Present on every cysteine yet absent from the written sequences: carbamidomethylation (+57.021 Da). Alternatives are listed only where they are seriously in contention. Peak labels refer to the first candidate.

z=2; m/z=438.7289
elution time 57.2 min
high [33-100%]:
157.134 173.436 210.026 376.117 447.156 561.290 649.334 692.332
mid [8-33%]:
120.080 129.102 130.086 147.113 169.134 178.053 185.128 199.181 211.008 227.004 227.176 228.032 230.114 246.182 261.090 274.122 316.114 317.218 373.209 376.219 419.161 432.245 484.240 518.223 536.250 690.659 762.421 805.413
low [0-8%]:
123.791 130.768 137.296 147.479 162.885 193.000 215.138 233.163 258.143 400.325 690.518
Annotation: 129.102 y1-H2O, 130.086 y1-NH3, 147.113 y1, 157.134 a2, 185.128 b2, 246.182 y2, 316.114 int(EDA), 317.218 y3, 376.117 int(MED), 432.245 y4, 447.156 int(MEDA), 561.290 y5, 692.332 y6, 805.413 y7
Match: ALMEDAVK
Certainty: confident
Mods: none | Mass error: +1.1 ppm | Bonds covered: 7 of 7 | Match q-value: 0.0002 | Species: Mus musculus

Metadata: The sample is from Mus musculus. Experimental condition: material: testis lysate; treatment: SLX/SLXL1 antibody immunoprecipitation. The protease used was trypsin. Ions fragmented via HCD.